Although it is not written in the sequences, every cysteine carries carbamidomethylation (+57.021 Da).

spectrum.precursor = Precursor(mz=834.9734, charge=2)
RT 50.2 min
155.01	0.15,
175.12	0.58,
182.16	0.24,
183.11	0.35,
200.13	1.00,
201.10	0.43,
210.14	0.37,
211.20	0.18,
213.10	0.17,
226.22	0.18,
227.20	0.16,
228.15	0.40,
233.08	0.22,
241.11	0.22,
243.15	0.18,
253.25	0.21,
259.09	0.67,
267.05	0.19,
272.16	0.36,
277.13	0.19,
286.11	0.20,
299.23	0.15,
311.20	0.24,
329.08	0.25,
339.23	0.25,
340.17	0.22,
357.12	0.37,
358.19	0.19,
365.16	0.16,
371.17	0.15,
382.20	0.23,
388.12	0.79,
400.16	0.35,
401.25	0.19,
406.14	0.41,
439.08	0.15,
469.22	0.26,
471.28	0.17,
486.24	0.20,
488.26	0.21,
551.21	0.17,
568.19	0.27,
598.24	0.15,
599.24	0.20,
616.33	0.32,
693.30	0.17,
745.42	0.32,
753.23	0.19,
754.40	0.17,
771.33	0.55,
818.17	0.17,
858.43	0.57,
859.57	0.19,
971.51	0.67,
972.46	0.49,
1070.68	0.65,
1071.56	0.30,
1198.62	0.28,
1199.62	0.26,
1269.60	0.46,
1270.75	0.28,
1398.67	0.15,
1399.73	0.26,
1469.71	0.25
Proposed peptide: AKAEAQVIIEQANKR
ID confidence: 0.99
Modifications: none | Precursor error: +0.2 ppm | From protein: ATP synthase subunit b (atpF, P0ABA2) | Location: 68-82 | Organism: Escherichia coli | Precursor neutral mass: 1667.932 Da | Residues the ladder does not order: A1-K2, A12-K14
Marked peaks:
  175.12 y1
  182.16 b2-H2O
  183.11 b2-NH3
  200.13 b2
  243.15 a3
  253.25 b3-H2O
  286.11 y2-NH3
  382.20 b4-H2O
  400.16 b4
  406.14 b8^2
  471.28 b5 or y4-NH3
  486.24 y8^2
  488.26 y4
  598.24 y5-H2O
  599.24 b6
  616.33 y5
  745.42 y6
  858.43 y7
  859.57 y7 M+1
  971.51 y8
  972.46 y8 M+1
  1070.68 y9
  1071.56 y9 M+1
  1198.62 y10
  1199.62 y10 M+1
  1269.60 y11
  1270.75 y11 M+1
  1398.67 y12
  1469.71 y13

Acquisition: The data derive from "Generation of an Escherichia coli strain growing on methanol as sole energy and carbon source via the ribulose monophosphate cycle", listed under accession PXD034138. Species sampled: Escherichia coli. Recorded for this sample: material: cells. Protease for the digest: trypsin. MS used: Orbitrap Fusion Lumos. Expect fragment mass errors of up to 0.5 m/z.